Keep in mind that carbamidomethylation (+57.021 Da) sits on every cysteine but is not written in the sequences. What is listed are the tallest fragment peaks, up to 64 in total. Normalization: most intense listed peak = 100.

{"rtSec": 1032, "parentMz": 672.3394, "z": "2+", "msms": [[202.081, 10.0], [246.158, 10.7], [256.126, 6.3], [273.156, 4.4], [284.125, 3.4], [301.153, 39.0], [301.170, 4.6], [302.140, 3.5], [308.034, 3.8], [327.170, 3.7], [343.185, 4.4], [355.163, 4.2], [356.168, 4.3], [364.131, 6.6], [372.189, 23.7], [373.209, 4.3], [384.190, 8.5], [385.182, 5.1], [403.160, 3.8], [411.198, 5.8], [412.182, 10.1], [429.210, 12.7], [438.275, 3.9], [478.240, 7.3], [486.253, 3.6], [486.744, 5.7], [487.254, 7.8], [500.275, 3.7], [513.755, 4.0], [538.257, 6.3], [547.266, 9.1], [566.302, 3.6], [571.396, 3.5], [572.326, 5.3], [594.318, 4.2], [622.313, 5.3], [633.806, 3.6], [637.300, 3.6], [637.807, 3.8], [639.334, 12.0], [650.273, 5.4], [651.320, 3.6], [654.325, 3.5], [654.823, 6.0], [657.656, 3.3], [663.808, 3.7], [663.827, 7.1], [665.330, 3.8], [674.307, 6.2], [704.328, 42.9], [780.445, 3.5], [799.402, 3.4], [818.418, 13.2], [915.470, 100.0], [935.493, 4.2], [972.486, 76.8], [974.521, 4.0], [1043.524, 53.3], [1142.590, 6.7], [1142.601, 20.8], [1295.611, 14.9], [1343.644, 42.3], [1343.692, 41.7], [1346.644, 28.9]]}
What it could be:
1. SNVAGPLGTWN[+0.9840]AR [95%]
Modifications: deamidation on N11; Molecular formula: C58H90N18O19; Precursor error: +1.0 ppm; Intensity explained: 57%; Protein match: Outer membrane autotransporter barrel domain protein (Amuc_0687, B2UPY9); Species: Akkermansia muciniphila
Annotated peaks: 246.158 (y2) | 547.266 (y4) | 818.418 (y7) | 915.470 (y8) | 972.486 (y9) | 486.744 (y9²⁺) | 1043.524 (y10) | 1142.601 (y11) | 202.081 (b2) | 301.153 (b3) | 372.189 (b4) | 429.210 (b5) | 639.334 (b7) | 478.240 (y9-NH3²⁺) | 513.755 (y10-NH3²⁺) | 284.125 (b3-NH3) | 355.163 (b4-NH3) | 411.198 (b5-H2O) | 412.182 (b5-NH3) | 622.313 (b7-NH3) | 273.156 (a3) | 663.827 (p-NH3²⁺) | 403.160 (int(TWN[+0.9840]))

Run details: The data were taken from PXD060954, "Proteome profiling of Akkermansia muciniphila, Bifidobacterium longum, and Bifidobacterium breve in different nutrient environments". Derived from Akkermansia muciniphila ATCC BAA-835. Sample details: strain: ATCC BAA-835; treatment: monoculture; medium: BHI base medium; material: cell pellet; time: 24 h. The peptides result from digestion with trypsin. The spectra were recorded on timsTOF Pro.